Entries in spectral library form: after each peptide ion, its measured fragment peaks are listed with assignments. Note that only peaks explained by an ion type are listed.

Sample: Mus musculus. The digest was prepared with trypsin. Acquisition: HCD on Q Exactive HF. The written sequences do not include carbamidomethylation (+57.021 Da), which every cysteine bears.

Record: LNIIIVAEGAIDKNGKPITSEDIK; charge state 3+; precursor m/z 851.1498
228.134;999 [b2]
341.218;722 [b3]
902.481;430 [y8]
1049.572;371 [y20++]
993.031;308 [y19++]
454.302;300 [b4]
943.495;257 [y18++]
1106.118;198 [y21++]
260.197;166 [y2]
843.456;139 [y16++]
227.175;110 [internal II]
692.346;103 [y6]
907.975;101 [y17++]
984.518;90 [y19-NH3++]
211.107;86 [b2-NH3]
1444.761;82 [y13]
200.139;80 [a2]
426.307;77 [a4]
1201.651;77 [y11]
199.180;76 [internal II-CO]
1162.656;73 [y22++]
1329.742;70 [y12]
567.383;68 [b5]
643.289;64 [internal PITSED]
437.273;63 [b4-NH3]
1087.600;57 [y10]
591.297;56 [y5]
313.223;50 [a3]
1041.058;47 [y20-NH3++]
Match confidence: 99%